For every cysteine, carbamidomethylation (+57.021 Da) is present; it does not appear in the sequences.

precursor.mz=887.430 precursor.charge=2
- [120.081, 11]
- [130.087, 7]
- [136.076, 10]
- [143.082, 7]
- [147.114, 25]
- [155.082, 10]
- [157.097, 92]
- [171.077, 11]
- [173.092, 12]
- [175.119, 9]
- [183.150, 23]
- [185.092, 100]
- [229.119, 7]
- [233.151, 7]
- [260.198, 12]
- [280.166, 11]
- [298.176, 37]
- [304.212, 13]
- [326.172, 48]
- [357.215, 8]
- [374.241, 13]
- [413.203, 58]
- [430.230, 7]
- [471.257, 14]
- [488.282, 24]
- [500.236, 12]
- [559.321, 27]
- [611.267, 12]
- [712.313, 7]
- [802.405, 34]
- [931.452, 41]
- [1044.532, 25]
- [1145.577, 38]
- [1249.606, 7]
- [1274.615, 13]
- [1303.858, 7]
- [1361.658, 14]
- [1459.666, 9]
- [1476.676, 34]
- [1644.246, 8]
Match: SPLDSETLENEANNIK (confidence 99%)
Mods: none
Molecular formula: C73H120N20O31
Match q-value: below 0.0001
Protein match: Laminin subunit gamma-1 (LAMC1, P11047)
Protein positions: 1275-1290
Measured neutral mass: 1772.845 Da
Assigned peaks: y(1) 147.114; y(2) 260.198; y(3) 374.241; y(4) 488.282; y(5) 559.321; y(7) 802.405; y(8) 931.452; y(9) 1044.532; y(10) 1145.577; y(11) 1274.615; y(12) 1361.658; y(13) 1476.676; b(2) 185.092; b(3) 298.176; b(4) 413.203; b(5) 500.236; y(1)-NH3 130.087; y(3)-NH3 357.215; y(4)-NH3 471.257; y(13)-NH3 1459.666; b(3)-H2O 280.166; b(6)-H2O 611.267; b(7)-H2O 712.313; a(2) 157.097; int LD 229.119; int PLD 326.172

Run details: Source organism: Homo sapiens. Conditions of this sample: material: brain microvessels; extract: tryptic peptides (FASP). Protease used: trypsin. Fragmentation was carried out by HCD, with Q Exactive HF as the instrument.